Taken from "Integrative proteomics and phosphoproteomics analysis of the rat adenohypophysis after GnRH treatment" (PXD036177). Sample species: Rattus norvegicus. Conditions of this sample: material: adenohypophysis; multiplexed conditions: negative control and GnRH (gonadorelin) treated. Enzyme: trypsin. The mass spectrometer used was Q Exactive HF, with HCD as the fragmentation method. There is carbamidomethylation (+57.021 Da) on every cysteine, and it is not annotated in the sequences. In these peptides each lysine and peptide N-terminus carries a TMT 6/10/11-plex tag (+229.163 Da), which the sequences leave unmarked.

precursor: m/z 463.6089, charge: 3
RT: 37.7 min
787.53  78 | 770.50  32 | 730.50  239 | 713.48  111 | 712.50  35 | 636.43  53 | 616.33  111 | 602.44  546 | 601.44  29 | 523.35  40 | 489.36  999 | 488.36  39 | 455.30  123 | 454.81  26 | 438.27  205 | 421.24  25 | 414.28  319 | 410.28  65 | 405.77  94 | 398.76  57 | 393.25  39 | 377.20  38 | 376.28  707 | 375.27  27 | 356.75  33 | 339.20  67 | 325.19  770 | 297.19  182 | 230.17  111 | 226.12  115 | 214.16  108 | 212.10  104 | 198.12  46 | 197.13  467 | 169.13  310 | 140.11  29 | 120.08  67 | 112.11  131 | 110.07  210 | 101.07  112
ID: WAEHFIK (99%)
Mods: only the fixed ones | Matched intensity: 33% | Bond coverage: 4 of 6 | Order not shown by the fragments: W1-E3
Matched peaks:
489.36	y2
376.28	y1
110.07	imm H
616.33	b3
230.17	intact tag
120.08	imm F
636.43	y3
377.20	b4 2+